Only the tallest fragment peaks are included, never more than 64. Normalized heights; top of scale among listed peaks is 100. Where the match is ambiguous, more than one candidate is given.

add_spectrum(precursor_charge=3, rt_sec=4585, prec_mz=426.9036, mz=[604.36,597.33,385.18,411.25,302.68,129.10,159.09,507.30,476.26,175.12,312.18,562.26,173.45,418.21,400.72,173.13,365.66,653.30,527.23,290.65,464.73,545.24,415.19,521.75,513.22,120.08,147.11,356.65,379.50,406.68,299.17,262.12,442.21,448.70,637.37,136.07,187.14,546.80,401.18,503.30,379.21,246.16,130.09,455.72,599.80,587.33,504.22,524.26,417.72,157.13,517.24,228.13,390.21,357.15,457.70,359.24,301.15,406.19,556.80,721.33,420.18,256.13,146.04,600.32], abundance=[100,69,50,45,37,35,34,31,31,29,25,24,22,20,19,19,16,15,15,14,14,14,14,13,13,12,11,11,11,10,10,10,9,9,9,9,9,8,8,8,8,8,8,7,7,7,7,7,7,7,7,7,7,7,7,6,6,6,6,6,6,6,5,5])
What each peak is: 147.11 (y1) | 507.30 (y4) | 604.36 (y5) | 302.68 (y5++) | 301.15 (b2) | 562.26 (b4) | 129.10 (y1-H2O) | 130.09 (y1-NH3) | 587.33 (y5-NH3) | 545.24 (b4-NH3) | 120.08 (Imm-F)
Top candidate: NK[Carboxymethyl]FNIPGFRK [70%]
Precursor neutral mass: 1277.689 Da

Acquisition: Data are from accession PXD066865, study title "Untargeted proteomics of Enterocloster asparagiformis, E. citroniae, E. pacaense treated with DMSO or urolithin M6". Sample details: material: cell lysate; treatment: vehicle (DMSO); time: 4 h. Enzyme used for proteolysis: trypsin. Measurements were performed with Orbitrap Fusion as the instrument.